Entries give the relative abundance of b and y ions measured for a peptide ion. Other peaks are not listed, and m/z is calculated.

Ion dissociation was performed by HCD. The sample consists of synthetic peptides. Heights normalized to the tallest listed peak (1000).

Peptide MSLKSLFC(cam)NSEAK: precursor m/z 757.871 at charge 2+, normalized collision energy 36
BEGIN PEAKS
147.113	349 y1
218.150	473 y2
219.080	531 b2
332.164	75 b3
347.193	109 y3
434.225	271 y4
460.259	66 b4
528.245	65 y9²⁺
547.291	130 b5
548.267	269 y5
592.292	150 y10²⁺
660.375	93 b6
708.298	471 y6
855.367	542 y7
968.451	316 y8
1055.483	1000 y9
1183.578	182 y10
1383.694	80 y12
END PEAKS

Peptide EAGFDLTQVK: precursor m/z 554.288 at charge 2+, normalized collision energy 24
BEGIN PEAKS
147.113	213 y1
201.087	165 b2
246.181	140 y2
258.108	53 b3
352.203	3 y6²⁺
374.240	126 y3
405.177	25 b4
425.737	101 y7²⁺
454.248	66 y8²⁺
475.287	485 y4
489.766	45 y9²⁺
520.204	13 b5
588.372	390 y5
633.288	10 b6
703.398	1000 y6
734.336	4 b7
850.467	91 y7
862.394	7 b8
907.488	421 y8
961.463	10 b9
978.525	26 y9
END PEAKS

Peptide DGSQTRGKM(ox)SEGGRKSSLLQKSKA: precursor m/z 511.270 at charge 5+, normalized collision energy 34
BEGIN PEAKS
173.056	1000 b2
217.142	158 y4²⁺
218.150	353 y2
260.088	294 b3
281.171	113 y5²⁺
305.182	714 y3
323.151	51 b6²⁺
337.713	277 y6²⁺
388.146	57 b4
433.277	1000 y4
453.940	458 y13³⁺
496.955	168 y14³⁺
525.965	456 y15³⁺
561.336	803 y5
574.977	672 y16³⁺
626.974	641 b18³⁺
636.683	218 y18³⁺
664.669	395 b19³⁺
674.420	191 y6
680.407	334 y13²⁺
722.399	157 y20³⁺
744.928	137 y14²⁺
788.444	283 y15²⁺
830.411	126 b8
END PEAKS

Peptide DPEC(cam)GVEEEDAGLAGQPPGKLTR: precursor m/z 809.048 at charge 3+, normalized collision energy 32
BEGIN PEAKS
175.119	39 y1
213.087	143 b2
259.176	11 y4²⁺
276.167	25 y2
336.214	83 y6²⁺
342.130	190 b3
384.740	376 y7²⁺
389.251	44 y3
477.280	19 y9²⁺
502.160	64 b4
512.799	42 y10²⁺
517.346	13 y4
559.182	72 b5
569.341	11 y11²⁺
574.367	43 y5
597.851	28 y12²⁺
633.370	38 y13²⁺
658.250	138 b6
671.420	224 y6
690.883	13 y14²⁺
755.405	28 y15²⁺
768.473	1000 y7
787.293	80 b7
819.926	31 y16²⁺
884.447	60 y17²⁺
896.531	57 y8
916.335	53 b8
933.981	14 y18²⁺
953.553	296 y9
962.492	67 y19²⁺
1024.590	230 y10
1042.507	58 y20²⁺
1045.378	31 b9
1107.029	21 y21²⁺
1137.674	33 y11
1160.405	39 b10
1194.695	85 y12
1231.442	16 b11
1265.732	34 y13
1288.463	139 b12
1380.759	25 y14
1401.547	15 b13
1509.802	17 y15
END PEAKS

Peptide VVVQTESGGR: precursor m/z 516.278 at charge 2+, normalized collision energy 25
BEGIN PEAKS
175.119	11 y1
199.144	964 b2
232.140	14 y2
289.162	54 y3
298.213	213 b3
367.675	90 y7²⁺
376.194	136 y4
417.209	651 y8²⁺
426.271	72 b4
466.743	67 y9²⁺
505.237	184 y5
527.319	39 b5
606.284	677 y6
656.361	13 b6
734.343	612 y7
833.411	1000 y8
932.480	59 y9
END PEAKS